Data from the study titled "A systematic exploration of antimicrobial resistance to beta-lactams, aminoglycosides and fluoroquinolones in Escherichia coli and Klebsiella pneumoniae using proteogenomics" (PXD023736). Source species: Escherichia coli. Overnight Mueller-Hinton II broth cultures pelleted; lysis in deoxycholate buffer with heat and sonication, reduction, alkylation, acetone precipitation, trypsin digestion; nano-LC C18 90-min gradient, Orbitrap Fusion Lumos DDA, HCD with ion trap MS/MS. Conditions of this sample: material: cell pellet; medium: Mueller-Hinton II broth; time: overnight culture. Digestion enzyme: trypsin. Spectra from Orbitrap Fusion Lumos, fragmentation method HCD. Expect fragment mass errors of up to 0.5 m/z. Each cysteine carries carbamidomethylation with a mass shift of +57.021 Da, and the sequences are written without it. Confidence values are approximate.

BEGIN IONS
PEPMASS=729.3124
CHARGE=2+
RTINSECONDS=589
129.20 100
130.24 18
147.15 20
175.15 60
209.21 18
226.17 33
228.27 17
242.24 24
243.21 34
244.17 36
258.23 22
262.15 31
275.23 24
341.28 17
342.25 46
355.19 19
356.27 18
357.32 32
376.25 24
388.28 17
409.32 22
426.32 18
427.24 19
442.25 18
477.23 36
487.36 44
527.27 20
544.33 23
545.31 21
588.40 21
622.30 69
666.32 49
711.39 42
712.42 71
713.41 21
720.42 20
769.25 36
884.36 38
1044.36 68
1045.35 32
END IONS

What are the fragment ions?
175.15: y1 +R
262.15: y2 +S
622.30: y5 +CAE
769.25: y6 +F
884.36: y7 +D
1044.36: y8 +C
244.17: y2-18
376.25: y6-18^2
258.23: a3
720.42: prec-18^2
1045.35: y8 isotope

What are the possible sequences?
VADKCDFCAESR, confident, 99%

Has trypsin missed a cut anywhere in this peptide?
1 skipped, after K4.

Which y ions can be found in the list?
y1, y2, y5, y6, y7 and y8.

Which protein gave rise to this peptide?
Uncharacterized ferredoxin-like protein YdhX (ydhX, Q8X616), residues 147 to 158.